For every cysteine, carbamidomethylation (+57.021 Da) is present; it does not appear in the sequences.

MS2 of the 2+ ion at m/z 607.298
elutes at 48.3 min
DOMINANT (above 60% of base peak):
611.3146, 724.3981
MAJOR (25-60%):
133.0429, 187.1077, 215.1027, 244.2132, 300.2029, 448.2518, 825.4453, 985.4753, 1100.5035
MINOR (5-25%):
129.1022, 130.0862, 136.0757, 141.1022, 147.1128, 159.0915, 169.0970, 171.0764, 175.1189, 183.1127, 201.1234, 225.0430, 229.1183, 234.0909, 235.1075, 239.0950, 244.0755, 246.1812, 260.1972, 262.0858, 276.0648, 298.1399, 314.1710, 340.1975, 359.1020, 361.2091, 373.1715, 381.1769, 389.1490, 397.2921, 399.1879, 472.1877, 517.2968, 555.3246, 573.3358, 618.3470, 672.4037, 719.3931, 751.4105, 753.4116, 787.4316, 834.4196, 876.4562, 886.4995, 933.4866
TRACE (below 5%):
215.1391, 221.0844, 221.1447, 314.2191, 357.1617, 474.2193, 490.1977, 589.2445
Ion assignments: 133.0429 [imm C(cam)] | 136.0757 [imm Y] | 169.0970 [int(SV-H2O)] | 175.1189 [y_1] | 187.1077 [int(SV)] | 201.1234 [a_2] | 215.1391 [int(TI)] | 229.1183 [b_2] | 234.0909 [int(CT-CO)] | 244.0755 [int(CT-H2O)] | 262.0858 [int(CT)] | 276.0648 [int(DC)] | 389.1490 [b_3] | 448.2518 [y_4] | 472.1877 [b_4-H2O] | 490.1977 [b_4] | 611.3146 [y_5] | 724.3981 [y_6] | 825.4453 [y_7] | 985.4753 [y_8] | 1100.5035 [y_9]
Candidate peptides:
#1 LDCTIYSSVR (99%)
Calculated mass: 1212.5809 Da
Bonds covered: 7 of 9
Protein: Uncharacterized protein (EHI_178470, C4LUR3)
Measured neutral mass: 1212.581 Da
Order taken from the database: S7-V9

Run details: The sample was taken from Entamoeba histolytica HM-1:IMSS. The proteins had been digested by trypsin. Data acquired on Orbitrap Fusion Lumos.